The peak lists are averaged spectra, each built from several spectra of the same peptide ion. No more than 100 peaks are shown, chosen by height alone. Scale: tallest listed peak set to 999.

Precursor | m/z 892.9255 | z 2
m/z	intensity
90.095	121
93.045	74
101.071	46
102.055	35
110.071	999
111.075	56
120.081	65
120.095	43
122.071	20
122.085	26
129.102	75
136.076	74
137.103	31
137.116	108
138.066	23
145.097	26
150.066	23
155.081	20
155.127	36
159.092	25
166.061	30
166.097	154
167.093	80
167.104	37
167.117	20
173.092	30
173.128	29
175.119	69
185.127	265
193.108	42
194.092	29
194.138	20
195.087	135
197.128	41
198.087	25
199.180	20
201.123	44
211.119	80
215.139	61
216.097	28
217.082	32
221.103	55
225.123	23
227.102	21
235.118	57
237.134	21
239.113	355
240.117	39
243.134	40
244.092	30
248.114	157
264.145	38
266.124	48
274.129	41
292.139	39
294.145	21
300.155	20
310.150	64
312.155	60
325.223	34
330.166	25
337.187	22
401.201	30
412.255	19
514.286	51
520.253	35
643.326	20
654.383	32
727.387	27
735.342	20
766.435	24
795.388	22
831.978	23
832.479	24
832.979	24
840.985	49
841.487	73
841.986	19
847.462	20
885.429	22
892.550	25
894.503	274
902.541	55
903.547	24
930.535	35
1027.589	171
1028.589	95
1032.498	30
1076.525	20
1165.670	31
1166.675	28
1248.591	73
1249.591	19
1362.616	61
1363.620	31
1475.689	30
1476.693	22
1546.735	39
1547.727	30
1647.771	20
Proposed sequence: HTAIDGGTFQNEITDR(+10.01) (confidence 99%)
Mods: a heavy SILAC label on R16; Calculated mass: 1783.8365 Da; Matched intensity: 50%; Bond coverage: 11 of 15; Residues the ladder does not order: D5-T8, Q10-N11
Labelled peaks: [(110.071, "Imm-H"), (239.113, "b2"), (185.127, "y1"), (211.119, "a2"), (120.081, "Imm-F"), (310.150, "b3"), (1362.616, "y12"), (215.139, "internal IT"), (312.155, "internal ITD-H2O"), (111.075, "Imm-H iso1"), (221.103, "b2-H2O"), (514.286, "y4"), (101.071, "Imm-Q"), (197.128, "internal IT-H2O"), (243.134, "internal EI"), (240.117, "b2 iso1"), (292.139, "b3-H2O"), (1546.735, "y14"), (520.253, "b5-H2O"), (102.055, "Imm-E"), (217.082, "internal TD"), (1363.620, "y12 iso1"), (173.092, "internal TA"), (401.201, "y3"), (1032.498, "y8"), (1475.689, "y13"), (1547.727, "y14 iso1"), (244.092, "internal NE"), (216.097, "internal GGT"), (145.097, "internal TA-CO"), (330.166, "internal ITD"), (198.087, "internal GGT-H2O"), (225.123, "internal EI-H2O"), (885.429, "y7"), (1476.693, "y13 iso1"), (643.326, "y5"), (155.081, "internal TA-H2O"), (300.155, "y2"), (1647.771, "y15"), (735.342, "b8-H2O"), (167.117, "y1-H2O")]

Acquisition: Sample organism: Escherichia coli. Fragmentation type: HCD.